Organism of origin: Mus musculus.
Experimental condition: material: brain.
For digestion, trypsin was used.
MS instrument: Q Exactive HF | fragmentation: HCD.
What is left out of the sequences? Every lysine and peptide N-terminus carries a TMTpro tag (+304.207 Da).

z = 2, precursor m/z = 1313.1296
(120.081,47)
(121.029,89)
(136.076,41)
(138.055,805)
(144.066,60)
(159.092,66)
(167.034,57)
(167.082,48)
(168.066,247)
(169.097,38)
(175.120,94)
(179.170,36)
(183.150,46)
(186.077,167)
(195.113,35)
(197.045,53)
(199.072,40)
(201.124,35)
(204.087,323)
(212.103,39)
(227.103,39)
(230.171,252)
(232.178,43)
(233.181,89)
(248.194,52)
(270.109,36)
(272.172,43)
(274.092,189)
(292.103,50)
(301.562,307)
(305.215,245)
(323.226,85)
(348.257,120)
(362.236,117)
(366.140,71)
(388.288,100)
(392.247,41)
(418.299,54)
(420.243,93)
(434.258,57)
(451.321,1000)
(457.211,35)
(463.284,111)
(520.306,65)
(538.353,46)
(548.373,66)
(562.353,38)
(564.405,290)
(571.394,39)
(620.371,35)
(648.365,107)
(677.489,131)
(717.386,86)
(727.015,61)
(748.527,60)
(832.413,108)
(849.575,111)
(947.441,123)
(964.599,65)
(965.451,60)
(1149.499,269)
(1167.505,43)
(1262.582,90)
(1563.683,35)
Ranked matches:
- GTGQS[+79.9663]DDSDIWDDTALIK	55%
- GTGQSDDS[+79.9663]DIWDDTALIK	40%
Same sequence; the site is what is uncertain.
From protein: Survival motor neuron protein (Smn1, P97801)
Protein positions: 21-38
Precursor neutral mass: 2624.245 Da
Peak labels (best match):
m/z 159.092: imm. W
m/z 305.215: intact tag
m/z 362.236: b1
m/z 451.321: y1
m/z 463.284: b2
m/z 520.306: b3
m/z 564.405: y2
m/z 620.371: a4
m/z 648.365: b4
m/z 677.489: y3
m/z 717.386: b5-H3PO4
m/z 748.527: y4
m/z 832.413: b6-H3PO4
m/z 849.575: y5
m/z 947.441: b7-H3PO4
m/z 964.599: y6
m/z 1149.499: b9-H3PO4
m/z 1262.582: b10-H3PO4
m/z 1563.683: b12-H3PO4